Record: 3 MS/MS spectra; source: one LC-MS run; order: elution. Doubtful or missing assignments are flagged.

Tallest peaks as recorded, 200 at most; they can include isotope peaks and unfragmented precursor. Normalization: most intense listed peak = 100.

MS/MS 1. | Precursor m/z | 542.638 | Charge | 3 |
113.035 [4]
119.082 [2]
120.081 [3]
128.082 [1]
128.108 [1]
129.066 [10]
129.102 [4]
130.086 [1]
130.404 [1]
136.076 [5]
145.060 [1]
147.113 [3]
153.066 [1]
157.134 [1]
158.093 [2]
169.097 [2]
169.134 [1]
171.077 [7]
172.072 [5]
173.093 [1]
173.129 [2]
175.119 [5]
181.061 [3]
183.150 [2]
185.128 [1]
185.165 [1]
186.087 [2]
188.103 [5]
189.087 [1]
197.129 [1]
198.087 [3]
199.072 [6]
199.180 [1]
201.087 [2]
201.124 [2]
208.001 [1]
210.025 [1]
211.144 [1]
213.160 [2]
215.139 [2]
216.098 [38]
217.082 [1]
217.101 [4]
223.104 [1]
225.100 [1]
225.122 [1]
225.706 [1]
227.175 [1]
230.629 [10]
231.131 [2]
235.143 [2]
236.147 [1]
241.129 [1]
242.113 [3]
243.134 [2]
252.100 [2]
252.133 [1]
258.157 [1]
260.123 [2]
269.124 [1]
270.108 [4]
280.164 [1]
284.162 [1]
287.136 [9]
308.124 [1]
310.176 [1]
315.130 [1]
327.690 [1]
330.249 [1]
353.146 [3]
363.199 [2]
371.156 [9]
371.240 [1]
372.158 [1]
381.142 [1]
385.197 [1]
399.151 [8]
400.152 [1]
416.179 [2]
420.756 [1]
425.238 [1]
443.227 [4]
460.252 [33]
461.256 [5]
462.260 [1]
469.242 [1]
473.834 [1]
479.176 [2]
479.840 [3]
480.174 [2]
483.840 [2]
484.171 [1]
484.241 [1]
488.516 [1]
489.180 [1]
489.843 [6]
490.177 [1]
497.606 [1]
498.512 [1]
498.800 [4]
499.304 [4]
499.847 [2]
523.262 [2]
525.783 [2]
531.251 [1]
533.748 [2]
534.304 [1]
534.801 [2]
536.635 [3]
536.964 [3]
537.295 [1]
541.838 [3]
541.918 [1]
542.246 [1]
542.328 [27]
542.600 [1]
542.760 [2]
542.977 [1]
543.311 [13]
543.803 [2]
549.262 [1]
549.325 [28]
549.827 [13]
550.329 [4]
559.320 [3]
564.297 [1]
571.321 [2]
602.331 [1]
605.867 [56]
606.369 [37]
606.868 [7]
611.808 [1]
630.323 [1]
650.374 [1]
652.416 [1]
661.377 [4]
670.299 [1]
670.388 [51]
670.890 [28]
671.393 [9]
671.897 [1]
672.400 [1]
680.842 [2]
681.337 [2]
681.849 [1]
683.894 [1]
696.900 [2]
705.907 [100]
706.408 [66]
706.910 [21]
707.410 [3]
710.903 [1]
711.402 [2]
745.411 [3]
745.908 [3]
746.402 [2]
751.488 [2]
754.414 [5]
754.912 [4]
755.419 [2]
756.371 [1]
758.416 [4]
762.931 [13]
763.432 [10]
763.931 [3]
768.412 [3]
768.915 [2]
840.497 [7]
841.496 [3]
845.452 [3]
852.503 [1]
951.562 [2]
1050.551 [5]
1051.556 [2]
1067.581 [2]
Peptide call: TNAELTRPALVPSTR - 99%
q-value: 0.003
Protein match: Sialin (WBGene00276448, A0A2A6CHK6)
Measured neutral mass: 1624.892 Da
Marked peaks: 157.134 is AL-28 internal, 158.093 is y1-17, 169.097 is PA internal, 169.134 is VP-28 internal, 171.077 is ST-18 internal, 173.093 is AE-28 internal, 175.119 is y1, 185.128 is AL internal, 185.165 is LV-28 internal, 186.087 is NA internal, 188.103 is a2, 189.087 is ST internal, 197.129 is VP internal, 198.087 is b2-18, 199.072 is b2-17, 201.087 is AE internal, 213.160 is LV internal, 215.139 is LT internal, 216.098 is b2, 217.101 is b2 isotope, 225.122 is EL-18 internal, 230.629 is y4^2, 231.131 is y4^2 isotope, 243.134 is EL internal, 258.157 is y2-18, 269.124 is b3-18, 270.108 is b3-17, 280.164 is y5^2, 284.162 is VPS internal, 287.136 is b3, 315.130 is NAE internal, 363.199 is y3, 371.240 is LTR internal, 385.197 is b7-17^2, 399.151 is b4-17, 400.152 is b4-17 isotope, 416.179 is b4, 443.227 is y4-17, 460.252 is y4, 461.256 is y4 isotope, 462.260 is y4 2nd isotope, 469.242 is b9-17^2, 498.800 is y9^2, 499.304 is y9^2 isotope, 525.783 is b10-17^2, 536.635 is precursor-18^3, 549.325 is y10^2, 549.827 is y10^2 isotope, 550.329 is y10^2 2nd isotope, 559.320 is y5, 605.867 is y11^2, 606.369 is y11^2 isotope, 606.868 is y11^2 2nd isotope, 661.377 is y12-18^2, 670.388 is y12^2, 670.890 is y12^2 isotope, 671.393 is y12^2 2nd isotope, 671.897 is y12^2 3rd isotope, 696.900 is y13-18^2, 705.907 is y13^2, 706.408 is y13^2 isotope, 706.910 is y13^2 2nd isotope, 707.410 is y13^2 3rd isotope, 754.414 is y14-17^2, 754.912 is y14-17^2 isotope, 755.419 is y14-17^2 2nd isotope, 762.931 is y14^2, 763.432 is y14^2 isotope, 763.931 is y14^2 2nd isotope, 840.497 is y8, 841.496 is y8 isotope, 1050.551 is b10-17, 1051.556 is b10-17 isotope, 1067.581 is b10

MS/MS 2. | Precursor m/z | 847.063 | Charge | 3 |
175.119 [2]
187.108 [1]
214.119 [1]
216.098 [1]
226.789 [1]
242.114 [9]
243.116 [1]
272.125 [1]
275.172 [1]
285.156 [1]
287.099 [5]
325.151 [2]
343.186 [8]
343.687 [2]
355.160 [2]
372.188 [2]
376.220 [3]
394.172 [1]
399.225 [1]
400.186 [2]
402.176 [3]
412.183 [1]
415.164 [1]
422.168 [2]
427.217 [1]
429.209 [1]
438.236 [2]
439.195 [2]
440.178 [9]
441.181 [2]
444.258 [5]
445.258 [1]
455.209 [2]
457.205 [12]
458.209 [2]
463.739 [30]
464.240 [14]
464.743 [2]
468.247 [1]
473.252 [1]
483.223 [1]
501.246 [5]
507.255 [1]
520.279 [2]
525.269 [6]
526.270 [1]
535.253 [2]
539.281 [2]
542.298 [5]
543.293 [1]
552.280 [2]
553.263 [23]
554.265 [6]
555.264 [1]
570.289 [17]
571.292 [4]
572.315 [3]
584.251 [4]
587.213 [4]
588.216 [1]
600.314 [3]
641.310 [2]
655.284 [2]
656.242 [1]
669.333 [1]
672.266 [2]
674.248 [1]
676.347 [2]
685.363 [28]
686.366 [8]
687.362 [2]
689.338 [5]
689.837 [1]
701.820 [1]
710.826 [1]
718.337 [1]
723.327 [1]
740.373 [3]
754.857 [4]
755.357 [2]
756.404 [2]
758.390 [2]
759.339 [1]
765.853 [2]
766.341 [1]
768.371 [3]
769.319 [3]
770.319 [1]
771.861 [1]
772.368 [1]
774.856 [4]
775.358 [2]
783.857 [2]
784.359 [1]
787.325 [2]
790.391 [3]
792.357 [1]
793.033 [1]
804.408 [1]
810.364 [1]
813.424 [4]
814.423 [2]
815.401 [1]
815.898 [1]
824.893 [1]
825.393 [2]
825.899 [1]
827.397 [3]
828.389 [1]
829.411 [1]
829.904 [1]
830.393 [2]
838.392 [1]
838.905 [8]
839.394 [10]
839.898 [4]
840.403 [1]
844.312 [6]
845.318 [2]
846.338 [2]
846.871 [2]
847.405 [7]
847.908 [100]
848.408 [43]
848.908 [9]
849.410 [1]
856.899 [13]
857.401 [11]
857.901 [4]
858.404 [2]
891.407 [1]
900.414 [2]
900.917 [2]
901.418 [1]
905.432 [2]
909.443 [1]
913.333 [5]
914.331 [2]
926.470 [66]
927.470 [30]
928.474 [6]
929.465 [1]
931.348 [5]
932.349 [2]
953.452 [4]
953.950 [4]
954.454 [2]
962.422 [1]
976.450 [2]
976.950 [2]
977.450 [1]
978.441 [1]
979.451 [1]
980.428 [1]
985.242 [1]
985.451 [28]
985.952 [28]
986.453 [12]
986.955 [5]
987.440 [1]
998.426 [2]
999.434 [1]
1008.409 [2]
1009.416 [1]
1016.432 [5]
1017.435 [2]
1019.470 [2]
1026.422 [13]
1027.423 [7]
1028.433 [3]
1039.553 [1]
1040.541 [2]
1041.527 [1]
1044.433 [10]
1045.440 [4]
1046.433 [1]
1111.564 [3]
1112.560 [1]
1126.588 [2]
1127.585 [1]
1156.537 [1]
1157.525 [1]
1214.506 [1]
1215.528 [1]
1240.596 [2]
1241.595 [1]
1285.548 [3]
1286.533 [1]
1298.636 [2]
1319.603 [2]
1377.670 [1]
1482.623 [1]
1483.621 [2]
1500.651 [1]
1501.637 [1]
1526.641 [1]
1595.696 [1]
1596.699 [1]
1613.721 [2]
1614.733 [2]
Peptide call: DGNLGIP[Oxidation]GSP[Oxidation]GPM[Oxidation]GDSIP[Oxidation]GAP[Oxidation]GAP[Oxidation]GVR - 55%; DGNLGIP[Oxidation]GSP[Oxidation]GP[Oxidation]MGDSIP[Oxidation]GAP[Oxidation]GAP[Oxidation]GVR - 15%
Positional isomers that this scan does not fully resolve.
Measured neutral mass: 2538.167 Da
Marked peaks (first sequence): 175.119 is y1, 214.119 is y4-17^2, 242.114 is P[Oxidation]GA internal, 243.116 is P[Oxidation]GA internal isotope, 285.156 is GNL internal, 287.099 is b3, 343.186 is y7^2, 343.687 is y7^2 isotope, 355.160 is SP[Oxidation]GP internal, 372.188 is a4, 400.186 is b4, 412.183 is P[Oxidation]GAP[Oxidation]G internal, 415.164 is P[Oxidation]GPM[Oxidation] internal, 429.209 is a5, 439.195 is b5-18, 440.178 is b5-17, 441.181 is b5-17 isotope, 444.258 is y4, 445.258 is y4 isotope, 457.205 is b5, 458.209 is b5 isotope, 463.739 is y10^2, 464.240 is y10^2 isotope, 464.743 is y10^2 2nd isotope, 483.223 is P[Oxidation]GAP[Oxidation]GA internal, 520.279 is y11^2, 542.298 is a6, 552.280 is b6-18, 553.263 is b6-17, 554.265 is b6-17 isotope, 555.264 is b6-17 2nd isotope, 570.289 is b6, 571.292 is b6 isotope, 572.315 is y6, 587.213 is P[Oxidation]GPM[Oxidation]GD internal, 588.216 is P[Oxidation]GPM[Oxidation]GD internal isotope, 641.310 is y14-17^2, 685.363 is y7, 686.366 is y7 isotope, 756.404 is y8, 771.861 is y16^2, 772.368 is y16^2 isotope, 810.364 is b9-17, 813.424 is y9, 814.423 is y9 isotope, 827.397 is b9, 856.899 is y18^2, 857.401 is y18^2 isotope, 857.901 is y18^2 2nd isotope, 858.404 is y18^2 3rd isotope, 891.407 is y19-18^2, 900.414 is y19^2, 900.917 is y19^2 isotope, 901.418 is y19^2 2nd isotope, 909.443 is y10-17, 926.470 is y10, 927.470 is y10 isotope, 928.474 is y10 2nd isotope, 953.452 is y21-64^2, 953.950 is y21-64^2 isotope, 954.454 is y21-64^2 2nd isotope, 976.450 is y21-18^2, 976.950 is y21-18^2 isotope, 977.450 is y21-18^2 2nd isotope, 980.428 is b11-17, 985.451 is y21^2, 985.952 is y21^2 isotope, 986.453 is y21^2 2nd isotope, 986.955 is y21^2 3rd isotope, 1039.553 is y11, 1126.588 is y12, 1127.585 is y12 isotope, 1298.636 is y14, 1482.623 is b16-18, 1483.621 is b16-18 isotope, 1595.696 is b17-18, 1596.699 is b17-18 isotope, 1613.721 is b17, 1614.733 is b17 isotope

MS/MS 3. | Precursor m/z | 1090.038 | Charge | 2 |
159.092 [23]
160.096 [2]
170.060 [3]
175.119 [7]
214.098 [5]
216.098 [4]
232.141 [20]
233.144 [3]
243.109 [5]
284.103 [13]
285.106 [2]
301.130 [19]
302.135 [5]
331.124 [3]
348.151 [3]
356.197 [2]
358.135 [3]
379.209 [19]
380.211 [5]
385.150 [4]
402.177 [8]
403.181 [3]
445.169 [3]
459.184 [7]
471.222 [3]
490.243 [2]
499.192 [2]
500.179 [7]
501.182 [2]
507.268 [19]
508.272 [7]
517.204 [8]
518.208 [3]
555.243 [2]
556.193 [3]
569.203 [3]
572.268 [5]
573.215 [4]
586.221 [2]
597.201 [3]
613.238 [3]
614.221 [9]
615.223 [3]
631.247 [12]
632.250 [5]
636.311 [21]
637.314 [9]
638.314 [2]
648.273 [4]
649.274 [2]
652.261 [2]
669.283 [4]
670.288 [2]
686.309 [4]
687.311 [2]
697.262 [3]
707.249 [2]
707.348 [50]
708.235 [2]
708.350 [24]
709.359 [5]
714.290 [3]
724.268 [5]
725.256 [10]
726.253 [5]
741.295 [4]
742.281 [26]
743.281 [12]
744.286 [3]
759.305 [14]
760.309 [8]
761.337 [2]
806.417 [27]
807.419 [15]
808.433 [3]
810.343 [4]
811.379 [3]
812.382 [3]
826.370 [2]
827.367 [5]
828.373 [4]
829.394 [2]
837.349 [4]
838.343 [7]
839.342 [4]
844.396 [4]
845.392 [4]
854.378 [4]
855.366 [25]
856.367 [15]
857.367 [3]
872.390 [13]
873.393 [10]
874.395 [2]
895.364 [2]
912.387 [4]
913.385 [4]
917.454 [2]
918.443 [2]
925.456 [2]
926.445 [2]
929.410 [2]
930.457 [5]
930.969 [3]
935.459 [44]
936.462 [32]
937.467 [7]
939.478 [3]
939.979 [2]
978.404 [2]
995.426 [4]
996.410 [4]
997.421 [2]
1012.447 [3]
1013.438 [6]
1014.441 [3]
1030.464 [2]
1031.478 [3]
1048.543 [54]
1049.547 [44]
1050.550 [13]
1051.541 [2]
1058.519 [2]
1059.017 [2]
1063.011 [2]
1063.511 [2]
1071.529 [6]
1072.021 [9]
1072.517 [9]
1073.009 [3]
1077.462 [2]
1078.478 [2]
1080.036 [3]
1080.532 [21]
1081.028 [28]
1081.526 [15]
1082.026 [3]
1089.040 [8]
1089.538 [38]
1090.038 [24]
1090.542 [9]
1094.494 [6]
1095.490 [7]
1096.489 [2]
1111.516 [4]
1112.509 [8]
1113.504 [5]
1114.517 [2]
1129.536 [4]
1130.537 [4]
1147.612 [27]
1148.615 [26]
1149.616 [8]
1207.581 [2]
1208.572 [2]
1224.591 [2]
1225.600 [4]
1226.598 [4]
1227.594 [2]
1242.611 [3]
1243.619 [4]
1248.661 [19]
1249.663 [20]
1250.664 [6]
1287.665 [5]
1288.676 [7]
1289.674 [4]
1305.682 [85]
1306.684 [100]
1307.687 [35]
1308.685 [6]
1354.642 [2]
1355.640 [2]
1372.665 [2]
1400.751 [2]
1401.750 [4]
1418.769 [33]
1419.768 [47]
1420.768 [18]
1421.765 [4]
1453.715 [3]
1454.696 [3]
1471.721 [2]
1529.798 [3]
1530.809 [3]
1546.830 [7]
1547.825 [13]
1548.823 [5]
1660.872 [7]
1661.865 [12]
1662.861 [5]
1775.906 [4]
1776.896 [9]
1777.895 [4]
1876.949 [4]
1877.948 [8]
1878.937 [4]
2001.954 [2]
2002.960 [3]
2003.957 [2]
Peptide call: WNTDNQLGTVIEVAEQFGR with an M+2 precursor - 99%
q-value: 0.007
Protein match: Vdac-1 (WBGene00091110, A0A2A6BH84)
Measured neutral mass: 2178.061 Da (M+2 peak)
Marked peaks: 159.092 is immonium W, 160.096 is immonium W isotope, 175.119 is y1, 216.098 is NT internal, 232.141 is y2, 233.144 is y2 isotope, 243.109 is NQ internal, 284.103 is b2-17, 285.106 is b2-17 isotope, 301.130 is b2, 302.135 is b2 isotope, 331.124 is NTD internal, 358.135 is DNQ internal, 379.209 is y3, 380.211 is y3 isotope, 385.150 is b3-17, 402.177 is b3, 403.181 is b3 isotope, 445.169 is NTDN internal, 459.184 is TDNQ internal, 471.222 is DNQL internal, 490.243 is y4-17, 499.192 is b4-18, 500.179 is b4-17, 501.182 is b4-17 isotope, 507.268 is y4, 508.272 is y4 isotope, 517.204 is b4, 518.208 is b4 isotope, 613.238 is b5-18, 614.221 is b5-17, 615.223 is b5-17 isotope, 631.247 is b5, 632.250 is b5 isotope, 636.311 is y5, 637.314 is y5 isotope, 638.314 is y5 2nd isotope, 707.348 is y6, 708.350 is y6 isotope, 709.359 is y6 2nd isotope, 741.295 is b6-18, 742.281 is b6-17, 743.281 is b6-17 isotope, 744.286 is b6-17 2nd isotope, 759.305 is b6, 760.309 is b6 isotope, 806.417 is y7, 807.419 is y7 isotope, 844.396 is a7, 854.378 is b7-18, 855.366 is b7-17, 856.367 is b7-17 isotope, 857.367 is b7-17 2nd isotope, 872.390 is b7, 873.393 is b7 isotope, 874.395 is b7 2nd isotope, 912.387 is b8-17, 913.385 is b8-17 isotope, 917.454 is y8-18, 929.410 is b8, 930.457 is y17-17^2, 935.459 is y8, 936.462 is y8 isotope, 937.467 is y8 2nd isotope, 1012.447 is b9-18, 1013.438 is b9-17, 1014.441 is b9-17 isotope, 1030.464 is b9, 1048.543 is y9, 1049.547 is y9 isotope, 1050.550 is y9 2nd isotope, 1080.036 is precursor-18^2, 1080.532 is precursor-17^2, 1081.028 is precursor-17^2 isotope, 1081.526 is precursor-17^2 2nd isotope, 1082.026 is precursor-17^2 3rd isotope, 1089.040 is precursor^2, 1089.538 is precursor^2 isotope, 1090.038 is precursor^2 2nd isotope, 1090.542 is precursor^2 3rd isotope, 1111.516 is b10-18, 1112.509 is b10-17, 1113.504 is b10-17 isotope, 1129.536 is b10, 1130.537 is b10 isotope, 1147.612 is y10, 1148.615 is y10 isotope, 1149.616 is y10 2nd isotope, 1242.611 is b11, 1243.619 is b11 isotope, 1248.661 is y11, 1249.663 is y11 isotope, 1250.664 is y11 2nd isotope, 1287.665 is y12-18, 1288.676 is y12-18 isotope, 1289.674 is y12-18 2nd isotope, 1305.682 is y12, 1306.684 is y12 isotope, 1307.687 is y12 2nd isotope, 1308.685 is y12 3rd isotope, 1400.751 is y13-18, 1401.750 is y13-17, 1418.769 is y13, 1419.768 is y13 isotope, 1420.768 is y13 2nd isotope, 1421.765 is y13 3rd isotope, 1529.798 is y14-17, 1530.809 is y14-17 isotope, 1546.830 is y14, 1547.825 is y14 isotope, 1548.823 is y14 2nd isotope, 1660.872 is y15, 1661.865 is y15 isotope, 1662.861 is y15 2nd isotope, 1775.906 is y16, 1776.896 is y16 isotope, 1777.895 is y16 2nd isotope, 1876.949 is y17, 1877.948 is y17 isotope, 1878.937 is y17 2nd isotope, 2002.960 is b18, 2003.957 is b18 isotope

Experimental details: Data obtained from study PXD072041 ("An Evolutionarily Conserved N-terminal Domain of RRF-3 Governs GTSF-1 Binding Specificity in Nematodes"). The study's record names Caenorhabditis briggsae and Pristionchus pacificus. Sample conditions: material: whole animals (gravid adults); genotype: wild type; treatment: IgG control (rabbit IgG); time: adult; extract: immunoprecipitation. Cleaved with trypsin. How were the spectra acquired? On Q Exactive Plus, using HCD.